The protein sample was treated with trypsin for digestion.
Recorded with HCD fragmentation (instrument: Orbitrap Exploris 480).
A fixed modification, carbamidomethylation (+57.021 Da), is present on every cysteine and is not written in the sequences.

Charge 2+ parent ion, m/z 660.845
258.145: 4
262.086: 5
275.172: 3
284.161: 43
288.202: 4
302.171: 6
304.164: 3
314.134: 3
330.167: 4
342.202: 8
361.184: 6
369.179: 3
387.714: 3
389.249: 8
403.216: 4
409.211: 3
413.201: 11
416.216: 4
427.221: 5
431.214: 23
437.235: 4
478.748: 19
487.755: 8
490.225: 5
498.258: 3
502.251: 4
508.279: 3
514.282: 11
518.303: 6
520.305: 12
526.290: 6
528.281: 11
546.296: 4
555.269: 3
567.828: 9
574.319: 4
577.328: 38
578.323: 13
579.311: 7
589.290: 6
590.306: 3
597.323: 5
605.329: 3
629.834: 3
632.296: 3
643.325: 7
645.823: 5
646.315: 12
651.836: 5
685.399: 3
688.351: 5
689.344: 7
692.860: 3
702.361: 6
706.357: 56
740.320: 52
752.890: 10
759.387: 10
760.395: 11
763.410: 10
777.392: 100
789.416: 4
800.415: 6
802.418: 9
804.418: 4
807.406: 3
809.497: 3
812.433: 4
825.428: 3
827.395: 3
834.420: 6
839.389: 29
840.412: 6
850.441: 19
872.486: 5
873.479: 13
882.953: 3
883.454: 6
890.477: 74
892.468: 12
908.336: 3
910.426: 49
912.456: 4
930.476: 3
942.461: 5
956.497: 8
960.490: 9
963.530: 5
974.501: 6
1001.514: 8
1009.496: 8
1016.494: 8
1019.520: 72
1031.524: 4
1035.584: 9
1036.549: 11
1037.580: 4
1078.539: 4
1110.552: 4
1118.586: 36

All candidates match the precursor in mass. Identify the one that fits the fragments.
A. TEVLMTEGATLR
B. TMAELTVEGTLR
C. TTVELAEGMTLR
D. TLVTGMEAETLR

Answer: C
Matched b and y ion counts: 3 for A, 2 for B, 9 for C and 3 for D.

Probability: 0.99
Ions assigned:
ion	m/z
y7	777.39
y8	890.48
y9	1019.52
y6	706.36
b3-H2O	284.16
y10	1118.59
b4	431.21
b4-H2O	413.20
y7-H2O	759.39
internal VEL	342.20
y3	389.25
y9-H2O	1001.51
b5-H2O	526.29
b3	302.17
y6-H2O	688.35
b6-H2O	597.32
precursor-H2O++	651.84
internal TVE	330.17
y2	288.20
a4	403.22
Further peaks fit a co-eluting peptide: TCKELGIATVAVYSEADR (3+, m/z 661.67): b2 262.09, y3 361.18, y4 490.23, y6 740.32, b7 802.42, y7 839.39, y8 910.43, b9 974.50, y9 1009.50